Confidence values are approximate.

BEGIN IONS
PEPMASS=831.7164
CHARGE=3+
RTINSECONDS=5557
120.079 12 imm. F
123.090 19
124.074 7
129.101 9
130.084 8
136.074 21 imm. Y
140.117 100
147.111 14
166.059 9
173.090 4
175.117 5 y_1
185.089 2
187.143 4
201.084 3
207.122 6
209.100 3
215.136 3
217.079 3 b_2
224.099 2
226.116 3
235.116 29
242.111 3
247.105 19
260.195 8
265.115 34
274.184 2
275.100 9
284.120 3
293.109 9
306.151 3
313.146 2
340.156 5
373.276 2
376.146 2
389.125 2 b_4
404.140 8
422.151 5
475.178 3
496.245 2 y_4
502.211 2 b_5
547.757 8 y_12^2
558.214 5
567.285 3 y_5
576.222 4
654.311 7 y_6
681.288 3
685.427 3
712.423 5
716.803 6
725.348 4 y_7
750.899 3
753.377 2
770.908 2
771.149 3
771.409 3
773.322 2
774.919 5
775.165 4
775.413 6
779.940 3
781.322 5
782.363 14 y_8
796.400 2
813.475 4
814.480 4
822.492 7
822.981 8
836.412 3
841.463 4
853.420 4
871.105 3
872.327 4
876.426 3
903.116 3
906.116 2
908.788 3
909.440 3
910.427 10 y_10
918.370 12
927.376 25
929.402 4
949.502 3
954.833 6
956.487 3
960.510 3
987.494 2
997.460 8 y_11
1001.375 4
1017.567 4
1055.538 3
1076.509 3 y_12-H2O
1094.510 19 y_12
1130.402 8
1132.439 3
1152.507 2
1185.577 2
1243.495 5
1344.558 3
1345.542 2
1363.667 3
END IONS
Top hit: SEGDLMLNGAYFTPSGAGASASYAR (99%)
Precursor error: -0.2 ppm
Share of listed intensity explained: 18%
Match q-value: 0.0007
Neutral mass: 2492.127 Da
Stretches of unproven order: S1-E2, G3-D4, M6-T13, G16-A17, S22-A24

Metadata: RNA-centric pull-down of plant proteins with RNA fragment baits; proteomic LC-MS/MS on an Orbitrap Exploris 480. The sample: organism: Nicotiana benthamiana. Proteolysis was carried out with trypsin. The instrument was Orbitrap Exploris 480, and the fragmentation method was HCD.